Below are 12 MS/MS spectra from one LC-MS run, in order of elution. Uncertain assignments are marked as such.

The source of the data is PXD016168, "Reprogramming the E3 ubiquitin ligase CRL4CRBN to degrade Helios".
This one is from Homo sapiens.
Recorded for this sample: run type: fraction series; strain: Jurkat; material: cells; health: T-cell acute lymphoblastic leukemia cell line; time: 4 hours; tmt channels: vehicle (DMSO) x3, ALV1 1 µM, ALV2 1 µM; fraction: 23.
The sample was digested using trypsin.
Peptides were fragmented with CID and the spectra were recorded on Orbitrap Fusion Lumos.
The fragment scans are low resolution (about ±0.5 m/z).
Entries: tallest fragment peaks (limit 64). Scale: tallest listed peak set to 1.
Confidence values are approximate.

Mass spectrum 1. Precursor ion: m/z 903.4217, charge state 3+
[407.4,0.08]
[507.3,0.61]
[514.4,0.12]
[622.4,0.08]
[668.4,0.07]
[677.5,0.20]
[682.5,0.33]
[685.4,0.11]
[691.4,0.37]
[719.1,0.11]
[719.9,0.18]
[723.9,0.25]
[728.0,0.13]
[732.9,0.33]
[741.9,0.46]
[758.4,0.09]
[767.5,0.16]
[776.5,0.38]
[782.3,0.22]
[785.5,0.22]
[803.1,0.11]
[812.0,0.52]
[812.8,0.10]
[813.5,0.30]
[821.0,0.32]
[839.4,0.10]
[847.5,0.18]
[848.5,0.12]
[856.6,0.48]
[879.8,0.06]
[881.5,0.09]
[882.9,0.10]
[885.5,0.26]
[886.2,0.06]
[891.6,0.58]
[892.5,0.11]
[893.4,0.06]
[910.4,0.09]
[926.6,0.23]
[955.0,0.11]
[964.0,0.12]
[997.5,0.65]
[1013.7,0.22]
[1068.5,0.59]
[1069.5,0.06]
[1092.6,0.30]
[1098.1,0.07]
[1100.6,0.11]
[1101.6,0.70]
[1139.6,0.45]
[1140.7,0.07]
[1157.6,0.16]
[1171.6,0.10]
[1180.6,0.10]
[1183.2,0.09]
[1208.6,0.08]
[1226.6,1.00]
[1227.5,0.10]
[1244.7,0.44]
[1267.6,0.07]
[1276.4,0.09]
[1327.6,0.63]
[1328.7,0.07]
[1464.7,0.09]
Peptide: (+229.16)-NGLGNQLSSGSHTSAASQC(+57.02)DSASSR
Probability correct: 0.99
Modified residues: a TMT 6/10/11-plex tag on the N-terminus and carbamidomethylation on C19 | Share of listed intensity explained: 83% | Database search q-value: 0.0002 | Order not shown by the fragments: G2-L3, G4-N5, S21-A22
Matched peaks:
mz,ion
1226.6,y12
1101.6,b20^2+
997.5,y9
1327.6,y13
507.3,y5
1068.5,y10
812.0,b15-H2O^2+
856.6,b16^2+
741.9,b13^2+
1139.6,y11
1244.7,b11
776.5,y15^2+
691.4,b12^2+
732.9,y14^2+
682.5,b12-H2O^2+
821.0,b15^2+
1092.6,b20-H2O^2+
813.5,b6
723.9,y14-H2O^2+
926.6,b7
1013.7,b8
785.5,b14^2+ or a6
782.3,y7
847.5,b16-H2O^2+
1157.6,b10
767.5,y15-H2O^2+
514.4,b3
964.0,b18^2+
1100.6,b9
955.0,b18-H2O^2+
685.4,b5
1171.6,b22-H2O^2+
1227.5,y12 iso1
839.4,y17-H2O^2+
882.9,y18-H2O^2+
1180.6,b22^2+
1464.7,y14
1183.2,y24^2+
910.4,y8
622.4,y6
1208.6,y12-H2O
407.4,b6^2+
668.4,b5-NH3
1098.1,y22^2+
1328.7,y13 iso1
1267.6,b24^2+

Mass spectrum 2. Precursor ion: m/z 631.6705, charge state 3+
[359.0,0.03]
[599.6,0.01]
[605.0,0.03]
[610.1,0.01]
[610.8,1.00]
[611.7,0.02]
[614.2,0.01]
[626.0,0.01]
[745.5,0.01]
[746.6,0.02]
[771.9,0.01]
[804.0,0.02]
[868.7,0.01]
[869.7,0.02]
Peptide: (+229.16)-NRPFM(+15.99)GSISQQNIR
Probability correct: 0.60
Matched peaks: none made

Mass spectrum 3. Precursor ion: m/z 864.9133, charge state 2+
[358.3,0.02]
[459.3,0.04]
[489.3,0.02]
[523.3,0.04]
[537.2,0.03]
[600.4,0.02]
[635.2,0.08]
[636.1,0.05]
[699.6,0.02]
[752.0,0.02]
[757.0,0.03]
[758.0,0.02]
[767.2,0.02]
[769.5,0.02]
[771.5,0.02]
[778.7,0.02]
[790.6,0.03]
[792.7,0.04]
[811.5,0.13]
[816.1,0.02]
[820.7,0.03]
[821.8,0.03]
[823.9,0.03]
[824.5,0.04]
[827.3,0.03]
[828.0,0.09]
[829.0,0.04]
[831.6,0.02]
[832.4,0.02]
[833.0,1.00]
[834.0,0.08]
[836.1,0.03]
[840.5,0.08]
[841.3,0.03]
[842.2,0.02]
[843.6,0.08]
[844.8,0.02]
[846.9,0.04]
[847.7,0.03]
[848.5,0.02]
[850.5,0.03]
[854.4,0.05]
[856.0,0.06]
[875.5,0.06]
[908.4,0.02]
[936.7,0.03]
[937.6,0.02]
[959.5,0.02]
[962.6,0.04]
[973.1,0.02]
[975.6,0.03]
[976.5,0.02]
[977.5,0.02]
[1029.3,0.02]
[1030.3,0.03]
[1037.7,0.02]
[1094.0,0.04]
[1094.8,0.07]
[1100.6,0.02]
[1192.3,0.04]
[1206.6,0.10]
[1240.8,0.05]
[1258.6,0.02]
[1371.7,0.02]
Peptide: (+229.16)-QIEC(+57.02)DSEDM(+15.99)K(+229.16)
Probability correct: 0.90
Modified residues: a TMT 6/10/11-plex tag on the N-terminus, carbamidomethylation on C4, oxidation on M9 and a TMT 6/10/11-plex tag on K10 | Share of listed intensity explained: 12% | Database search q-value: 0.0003 | Order not shown by the fragments: Q1-I2, C4-D5, E7-D8, M9-K10
Matched peaks:
mz,ion
1206.6,b8
856.0,precursor-H2O^2+
875.5,b5
854.4,y5
523.3,y2
962.6,b6
600.4,b3
1258.6,y8

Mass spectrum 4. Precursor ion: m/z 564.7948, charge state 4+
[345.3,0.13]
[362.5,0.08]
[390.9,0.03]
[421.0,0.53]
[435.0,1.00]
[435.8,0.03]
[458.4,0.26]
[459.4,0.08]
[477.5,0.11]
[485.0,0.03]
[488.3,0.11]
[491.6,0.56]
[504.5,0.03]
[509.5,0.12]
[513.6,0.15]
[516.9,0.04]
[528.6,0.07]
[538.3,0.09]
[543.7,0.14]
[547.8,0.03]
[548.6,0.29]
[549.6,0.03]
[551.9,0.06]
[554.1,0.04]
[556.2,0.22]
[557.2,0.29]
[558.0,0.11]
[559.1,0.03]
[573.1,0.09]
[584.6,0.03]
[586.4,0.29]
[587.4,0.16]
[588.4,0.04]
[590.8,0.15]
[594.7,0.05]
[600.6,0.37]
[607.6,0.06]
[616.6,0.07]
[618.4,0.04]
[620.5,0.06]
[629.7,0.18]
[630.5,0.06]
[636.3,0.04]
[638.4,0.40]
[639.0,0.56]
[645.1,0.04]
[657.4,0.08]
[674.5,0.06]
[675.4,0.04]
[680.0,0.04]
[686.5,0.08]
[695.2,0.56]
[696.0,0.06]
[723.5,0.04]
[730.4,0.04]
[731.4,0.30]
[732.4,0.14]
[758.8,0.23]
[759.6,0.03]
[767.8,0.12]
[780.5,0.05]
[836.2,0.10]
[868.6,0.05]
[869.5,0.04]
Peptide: (+229.16)-EEVSGHLYSGSTGHQIGLR
Probability correct: 0.99
Modified residues: a TMT 6/10/11-plex tag on the N-terminus | Share of listed intensity explained: 56% | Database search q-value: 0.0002 | Order not shown by the fragments: E1-E2, V3-S4, S11-T12, G17-R19
Matched peaks:
mz,ion
435.0,b6^2+
491.6,b7^2+
695.2,y13^2+
638.4,y12^2+
600.6,b15^3+
731.4,b5
557.2,y11^2+
586.4,y5
458.4,y4
513.6,y10^2+
732.4,b5 iso1
345.3,y3
509.5,y14^3+
488.3,b2
836.2,b14^2+
573.1,b8^2+
362.5,y6^2+
459.4,y4 iso1
674.5,b4
780.5,y7
868.6,b6
723.5,y6
675.4,b4 iso1
485.0,y9^2+

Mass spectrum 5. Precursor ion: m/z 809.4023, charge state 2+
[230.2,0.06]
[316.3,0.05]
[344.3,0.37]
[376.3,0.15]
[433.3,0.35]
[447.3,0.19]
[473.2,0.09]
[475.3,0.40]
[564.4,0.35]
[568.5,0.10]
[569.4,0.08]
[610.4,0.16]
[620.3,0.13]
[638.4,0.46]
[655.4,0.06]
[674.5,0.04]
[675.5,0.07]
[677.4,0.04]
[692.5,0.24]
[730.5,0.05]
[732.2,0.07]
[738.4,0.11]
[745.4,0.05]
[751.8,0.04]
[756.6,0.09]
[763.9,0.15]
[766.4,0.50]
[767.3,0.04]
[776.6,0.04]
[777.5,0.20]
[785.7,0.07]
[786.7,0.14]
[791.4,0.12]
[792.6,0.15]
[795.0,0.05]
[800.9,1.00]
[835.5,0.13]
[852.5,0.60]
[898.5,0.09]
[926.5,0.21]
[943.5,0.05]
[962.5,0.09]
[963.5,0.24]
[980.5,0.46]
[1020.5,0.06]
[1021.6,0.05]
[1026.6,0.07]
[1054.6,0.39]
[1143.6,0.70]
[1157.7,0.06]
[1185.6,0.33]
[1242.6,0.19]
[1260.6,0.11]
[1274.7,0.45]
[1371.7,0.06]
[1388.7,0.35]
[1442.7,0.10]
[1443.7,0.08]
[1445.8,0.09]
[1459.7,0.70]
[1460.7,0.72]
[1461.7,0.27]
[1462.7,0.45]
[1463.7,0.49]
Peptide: (+229.16)-NMYQC(+57.02)QMGK(+229.16)
Probability correct: 0.99
Modified residues: a TMT 6/10/11-plex tag on the N-terminus, carbamidomethylation on C5 and a TMT 6/10/11-plex tag on K9 | Share of listed intensity explained: 55% | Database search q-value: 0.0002 | Order not shown by the fragments: none
Matched peaks:
mz,ion
1143.6,y7
852.5,y5
766.4,b4
980.5,y6
638.4,b3
1274.7,y8
475.3,b2
1054.6,b6
344.3,b1
433.3,y2
564.4,y3
1185.6,b7
692.5,y4
963.5,y6-NH3
926.5,b5
447.3,a2
1242.6,b8
610.4,a3
376.3,y1
620.3,b3-H2O
835.5,y5-NH3
738.4,a4
898.5,a5
962.5,y6-H2O
1026.6,a6
675.5,y4-NH3
1157.7,a7
316.3,a1
767.3,b4 iso1
674.5,y4-H2O

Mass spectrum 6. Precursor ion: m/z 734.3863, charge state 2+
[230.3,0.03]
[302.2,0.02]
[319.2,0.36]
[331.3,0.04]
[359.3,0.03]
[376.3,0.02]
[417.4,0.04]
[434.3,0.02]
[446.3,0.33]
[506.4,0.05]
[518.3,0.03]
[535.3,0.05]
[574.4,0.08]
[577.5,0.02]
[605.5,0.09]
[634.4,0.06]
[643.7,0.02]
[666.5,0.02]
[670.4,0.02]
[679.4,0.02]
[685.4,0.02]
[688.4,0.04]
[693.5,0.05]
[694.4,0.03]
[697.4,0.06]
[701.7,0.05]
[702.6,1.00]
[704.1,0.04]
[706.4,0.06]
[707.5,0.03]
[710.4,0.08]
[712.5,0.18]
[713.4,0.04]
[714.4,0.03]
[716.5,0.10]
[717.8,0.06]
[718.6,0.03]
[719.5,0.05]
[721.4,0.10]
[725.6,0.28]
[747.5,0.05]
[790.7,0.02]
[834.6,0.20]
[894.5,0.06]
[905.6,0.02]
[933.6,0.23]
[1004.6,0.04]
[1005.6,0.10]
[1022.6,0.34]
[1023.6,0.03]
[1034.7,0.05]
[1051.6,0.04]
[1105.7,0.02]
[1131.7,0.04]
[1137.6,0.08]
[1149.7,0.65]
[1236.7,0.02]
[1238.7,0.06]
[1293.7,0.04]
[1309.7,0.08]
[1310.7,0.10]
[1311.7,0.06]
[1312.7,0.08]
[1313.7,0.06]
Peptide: (+229.16)-TDQFLVTDSGR
Probability correct: 0.99
Modified residues: a TMT 6/10/11-plex tag on the N-terminus | Share of listed intensity explained: 54% | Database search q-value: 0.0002 | Order not shown by the fragments: none
Matched peaks:
mz,ion
1149.7,b8
319.2,y3
1022.6,y9
446.3,b2
725.6,precursor-H2O^2+
933.6,b6
834.6,b5
721.4,b4
1005.6,y9-NH3
1137.6,y10
574.4,b3
894.5,y8
634.4,y6
1034.7,b7
535.3,y5
693.5,a4
747.5,y7
1293.7,b10
1131.7,b8-H2O
331.3,b1
1004.6,y9-H2O
518.3,y5-NH3
1023.6,y9 iso1
302.2,y3-NH3
905.6,a6
1236.7,b9
434.3,y4

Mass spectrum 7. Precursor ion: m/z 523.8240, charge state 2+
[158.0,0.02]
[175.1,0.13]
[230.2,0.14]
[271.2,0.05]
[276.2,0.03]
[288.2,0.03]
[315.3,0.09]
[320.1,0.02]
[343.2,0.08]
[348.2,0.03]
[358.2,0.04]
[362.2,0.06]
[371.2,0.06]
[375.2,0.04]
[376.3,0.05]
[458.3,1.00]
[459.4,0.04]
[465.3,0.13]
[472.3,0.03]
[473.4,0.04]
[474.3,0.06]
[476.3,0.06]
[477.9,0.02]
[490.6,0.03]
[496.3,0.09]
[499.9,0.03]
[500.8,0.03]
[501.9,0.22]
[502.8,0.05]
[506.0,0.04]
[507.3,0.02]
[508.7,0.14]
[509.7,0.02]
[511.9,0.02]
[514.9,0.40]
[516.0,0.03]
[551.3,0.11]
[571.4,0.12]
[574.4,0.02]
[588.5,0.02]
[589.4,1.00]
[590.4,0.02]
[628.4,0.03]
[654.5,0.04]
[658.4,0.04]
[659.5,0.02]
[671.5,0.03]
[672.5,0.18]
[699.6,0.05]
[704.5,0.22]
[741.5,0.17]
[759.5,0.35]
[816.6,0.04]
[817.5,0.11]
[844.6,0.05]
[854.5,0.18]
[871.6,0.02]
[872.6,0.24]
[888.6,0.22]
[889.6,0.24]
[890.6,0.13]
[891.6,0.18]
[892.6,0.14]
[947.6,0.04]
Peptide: (+229.16)-IDLTSLR
Probability correct: 0.55
Competing matches: (+229.16)-LDITSIR (confidence 0.40)
Matched peaks (first sequence):
mz,ion
589.4,y5
458.3,b2
514.9,precursor-H2O^2+
759.5,b5
872.6,b6
704.5,y6
672.5,b4
854.5,b6-H2O
741.5,b5-H2O
175.1,y1
571.4,b3
315.3,a1
343.2,b1
476.3,y4
271.2,y2-NH3
375.2,y3
358.2,y3-NH3
654.5,b4-H2O
288.2,y2
590.4,y5 iso1

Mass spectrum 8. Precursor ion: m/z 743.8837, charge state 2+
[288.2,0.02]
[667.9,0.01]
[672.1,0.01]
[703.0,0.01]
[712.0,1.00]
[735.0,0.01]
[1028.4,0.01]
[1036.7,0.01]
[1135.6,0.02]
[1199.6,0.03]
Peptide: (+229.16)-SAMM(+15.99)YIQELR
Probability correct: 0.35
Competing matches: (+229.16)-SAM(+15.99)MYIQELR (confidence 0.25)
Matched peaks (first sequence):
mz,ion
1199.6,b8
288.2,y2

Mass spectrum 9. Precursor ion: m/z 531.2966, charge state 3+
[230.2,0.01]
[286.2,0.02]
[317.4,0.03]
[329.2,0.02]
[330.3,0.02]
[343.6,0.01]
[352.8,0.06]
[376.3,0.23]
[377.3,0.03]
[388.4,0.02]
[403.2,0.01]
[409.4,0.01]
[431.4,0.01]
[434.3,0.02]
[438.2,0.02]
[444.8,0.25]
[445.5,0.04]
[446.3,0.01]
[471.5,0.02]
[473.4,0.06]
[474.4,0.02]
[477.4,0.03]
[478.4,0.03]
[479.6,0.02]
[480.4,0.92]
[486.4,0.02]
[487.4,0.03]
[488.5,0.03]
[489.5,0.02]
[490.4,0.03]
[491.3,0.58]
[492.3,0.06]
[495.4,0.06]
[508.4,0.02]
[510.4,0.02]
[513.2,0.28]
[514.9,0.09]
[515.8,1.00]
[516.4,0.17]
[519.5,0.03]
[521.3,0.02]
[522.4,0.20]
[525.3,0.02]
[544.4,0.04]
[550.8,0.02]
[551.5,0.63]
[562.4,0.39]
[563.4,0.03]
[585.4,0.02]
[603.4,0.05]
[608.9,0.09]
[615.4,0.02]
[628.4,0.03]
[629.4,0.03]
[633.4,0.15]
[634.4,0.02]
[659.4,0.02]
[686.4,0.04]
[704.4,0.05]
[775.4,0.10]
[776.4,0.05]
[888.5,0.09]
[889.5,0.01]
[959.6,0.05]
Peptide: (+229.16)-MADDLLAAADK(+229.16)
Probability correct: 0.99
Modified residues: a TMT 6/10/11-plex tag on the N-terminus and a TMT 6/10/11-plex tag on K11 | Share of listed intensity explained: 76% | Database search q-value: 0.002 | Order not shown by the fragments: M1-L5
Matched peaks:
mz,ion
515.8,b8^2+
480.4,b7^2+
551.5,b9^2+
491.3,y2
562.4,y3
444.8,b6^2+
376.3,y1
633.4,y4
775.4,b5
608.9,b10^2+
888.5,b6
473.4,y2-H2O
352.8,y5^2+
492.3,y2 iso1
776.4,b5 iso1
959.6,b7
704.4,y5
544.4,y3-H2O
686.4,y5-H2O
563.4,y3 iso1
317.4,y4^2+
377.3,y1 iso1
388.4,b5^2+
474.4,y2-H2O iso1
889.5,b6 iso1

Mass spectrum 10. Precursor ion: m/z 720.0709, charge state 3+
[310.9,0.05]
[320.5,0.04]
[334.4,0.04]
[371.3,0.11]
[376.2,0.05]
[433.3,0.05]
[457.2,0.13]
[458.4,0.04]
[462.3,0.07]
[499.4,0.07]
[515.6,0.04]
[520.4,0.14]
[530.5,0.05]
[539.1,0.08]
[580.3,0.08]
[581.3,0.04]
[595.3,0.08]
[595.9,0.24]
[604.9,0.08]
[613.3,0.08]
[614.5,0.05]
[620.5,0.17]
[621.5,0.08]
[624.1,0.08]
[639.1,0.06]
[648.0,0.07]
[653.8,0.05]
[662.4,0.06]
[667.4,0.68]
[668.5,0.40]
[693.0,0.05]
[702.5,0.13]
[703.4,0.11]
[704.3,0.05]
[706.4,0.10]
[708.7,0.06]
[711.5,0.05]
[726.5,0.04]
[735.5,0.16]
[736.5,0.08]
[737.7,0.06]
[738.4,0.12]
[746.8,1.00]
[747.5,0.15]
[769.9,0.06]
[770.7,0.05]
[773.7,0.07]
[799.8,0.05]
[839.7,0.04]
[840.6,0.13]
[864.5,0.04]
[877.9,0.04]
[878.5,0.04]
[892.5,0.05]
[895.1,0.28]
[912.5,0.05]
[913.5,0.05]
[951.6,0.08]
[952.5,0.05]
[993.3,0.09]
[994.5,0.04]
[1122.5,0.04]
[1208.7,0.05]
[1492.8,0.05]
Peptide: (+229.16)-INPLPPQQEWINQPVR
Probability correct: 0.90
Modified residues: a TMT 6/10/11-plex tag on the N-terminus | Share of listed intensity explained: 36% | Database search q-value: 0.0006 | Order not shown by the fragments: I1-N2, P3-L4, P5-E9, P14-R16
Matched peaks:
mz,ion
746.8,y12^2+
667.4,b4
457.2,b2
371.3,y3
595.3,y5-H2O
613.3,y5
624.1,b9^2+
773.7,b11^2+
499.4,y4
912.5,y7
726.5,y6

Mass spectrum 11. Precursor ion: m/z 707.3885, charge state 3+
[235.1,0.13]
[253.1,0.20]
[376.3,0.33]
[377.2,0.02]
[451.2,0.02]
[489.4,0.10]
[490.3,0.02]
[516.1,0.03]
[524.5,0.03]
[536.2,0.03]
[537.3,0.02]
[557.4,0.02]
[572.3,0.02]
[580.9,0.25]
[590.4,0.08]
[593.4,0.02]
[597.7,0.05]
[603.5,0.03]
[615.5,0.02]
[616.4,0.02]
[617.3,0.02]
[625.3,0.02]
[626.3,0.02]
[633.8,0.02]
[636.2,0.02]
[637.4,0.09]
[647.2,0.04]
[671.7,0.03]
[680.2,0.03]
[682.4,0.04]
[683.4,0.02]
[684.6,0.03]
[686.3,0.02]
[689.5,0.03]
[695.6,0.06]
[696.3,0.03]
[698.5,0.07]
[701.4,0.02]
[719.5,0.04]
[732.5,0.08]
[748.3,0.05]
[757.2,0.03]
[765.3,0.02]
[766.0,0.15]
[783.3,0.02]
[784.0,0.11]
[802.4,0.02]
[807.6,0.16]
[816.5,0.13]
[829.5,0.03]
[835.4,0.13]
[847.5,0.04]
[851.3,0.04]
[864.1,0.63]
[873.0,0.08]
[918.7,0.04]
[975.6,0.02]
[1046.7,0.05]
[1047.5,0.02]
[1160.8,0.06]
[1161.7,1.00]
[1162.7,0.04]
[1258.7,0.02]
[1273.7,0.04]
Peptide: (+229.16)-IDM(+15.99)C(+57.02)PANILQETLK(+229.16)
Probability correct: 0.90
Modified residues: a TMT 6/10/11-plex tag on the N-terminus, oxidation on M3, carbamidomethylation on C4 and a TMT 6/10/11-plex tag on K14 | Share of listed intensity explained: 45% | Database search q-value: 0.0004 | Order not shown by the fragments: I1-C4, A6-N7
Matched peaks:
mz,ion
864.1,b13-H2O^2+
376.3,y1
580.9,b8^2+
807.6,b12-H2O^2+
766.0,b11^2+
816.5,b12^2+
489.4,y2
637.4,b9^2+
873.0,b13^2+
590.4,y3
719.5,y4
847.5,y5
1273.7,b9
524.5,b7^2+
829.5,y5-H2O
765.3,b4
377.2,y1 iso1
490.3,y2 iso1
1258.7,y9
1047.5,b7

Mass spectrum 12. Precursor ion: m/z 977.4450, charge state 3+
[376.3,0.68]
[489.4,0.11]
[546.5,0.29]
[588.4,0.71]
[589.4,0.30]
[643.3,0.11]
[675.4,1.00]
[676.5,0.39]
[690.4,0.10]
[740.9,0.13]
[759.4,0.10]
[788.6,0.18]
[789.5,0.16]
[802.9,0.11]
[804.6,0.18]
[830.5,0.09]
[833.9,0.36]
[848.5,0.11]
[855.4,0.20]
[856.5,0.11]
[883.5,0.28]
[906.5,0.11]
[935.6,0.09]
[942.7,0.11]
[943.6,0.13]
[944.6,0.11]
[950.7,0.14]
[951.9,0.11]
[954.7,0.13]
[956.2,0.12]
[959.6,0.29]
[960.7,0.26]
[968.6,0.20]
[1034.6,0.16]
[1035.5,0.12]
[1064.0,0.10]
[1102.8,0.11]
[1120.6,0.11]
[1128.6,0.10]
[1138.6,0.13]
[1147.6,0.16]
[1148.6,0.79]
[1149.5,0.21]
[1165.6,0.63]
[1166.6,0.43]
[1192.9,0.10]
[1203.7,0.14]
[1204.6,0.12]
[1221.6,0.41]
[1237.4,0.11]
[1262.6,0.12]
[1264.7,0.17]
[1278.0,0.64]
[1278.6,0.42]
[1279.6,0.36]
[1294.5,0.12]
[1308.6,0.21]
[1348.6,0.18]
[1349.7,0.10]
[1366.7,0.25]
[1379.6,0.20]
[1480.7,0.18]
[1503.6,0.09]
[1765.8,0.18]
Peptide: (+229.16)-DPDMAM(+15.99)EIC(+57.02)ATDAVDDMEEGLK(+229.16)
Probability correct: 0.70
Competing matches: (+229.16)-DPDM(+15.99)AMEIC(+57.02)ATDAVDDMEEGLK(+229.16) (confidence 0.25)
Matched peaks (first sequence):
mz,ion
675.4,y4
1148.6,b8
376.3,y1
1278.0,b21^2+
1165.6,y8
1166.6,y8 iso1
1221.6,b20^2+
676.5,y4 iso1
833.9,b13^2+
546.5,y3
1308.6,b9
1149.5,b8 iso1
1379.6,b10
804.6,y5
1765.8,b14
1480.7,b11
1264.7,y9
1147.6,y8-H2O
740.9,b11^2+
802.9,y13-H2O^2+
489.4,y2
906.5,b6
1120.6,a8
759.4,b5
1192.9,b19^2+
1064.0,b17^2+
1128.6,b18^2+
935.6,y6